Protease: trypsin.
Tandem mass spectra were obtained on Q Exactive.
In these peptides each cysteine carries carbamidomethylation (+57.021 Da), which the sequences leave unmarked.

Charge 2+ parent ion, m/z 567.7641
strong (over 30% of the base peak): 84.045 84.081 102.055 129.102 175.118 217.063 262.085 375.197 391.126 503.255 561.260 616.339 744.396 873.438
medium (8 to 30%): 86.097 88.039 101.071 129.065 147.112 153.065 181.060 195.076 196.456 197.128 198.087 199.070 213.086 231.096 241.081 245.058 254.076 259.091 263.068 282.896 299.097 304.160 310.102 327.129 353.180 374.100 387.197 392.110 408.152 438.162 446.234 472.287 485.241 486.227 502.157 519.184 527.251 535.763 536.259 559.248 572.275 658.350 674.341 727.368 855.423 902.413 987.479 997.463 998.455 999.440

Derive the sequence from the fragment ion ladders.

The neutral mass of the precursor (m/z 567.7641, 2+) is 1133.514 Da.

y series, C-terminal residue first, counted from water plus a proton (19.018):
y1 175.118: +156.100 = R
y2 304.160: +129.042 = E
y3 375.197: +71.037 = A
y4 503.255: +128.058 = Q
y5 616.339: +113.084 = L/I
y6 744.396: +128.057 = Q
y7 873.438: +129.042 = E
y8 987.479: +114.041 = N
Subtract the last y ion from the whole peptide (MH+): 147.04 = M(+15.99)

Take a proton (1.007) as the start and read the b series from the N-terminus:
b2 262.085: +261.078 = a gap consistent with C(+57.02) + T, or M(+15.99) + N
b3 391.126: +129.041 = E
b4 519.184: +128.058 = Q

For the matched peptide, M[Oxidation]NEQLQAER, the calculated mass is 1133.514 Da. Note that the steps do not separate L from I.

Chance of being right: 0.99
Fragment assignments: 84.05 = immonium E-H2O; 86.10 = immonium L/I; 101.07 = immonium Q; 102.06 = immonium E; 175.12 = y1; 198.09 = b2-CH4SO; 245.06 = b2-NH3; 262.09 = b2; 304.16 = y2; 327.13 = b3-CH4SO; 374.10 = b3-NH3; 375.20 = y3; 391.13 = b3; 485.24 = y4-H2O; 486.23 = y4-NH3; 502.16 = b4-NH3; 503.26 = y4; 519.18 = b4; 535.76 = prec-CH4SO++; 536.26 = prec-CH4SO++ iso1; 559.25 = prec-NH3++; 616.34 = y5; 727.37 = y6-NH3; 744.40 = y6; 855.42 = y7-H2O; 873.44 = y7; 987.48 = y8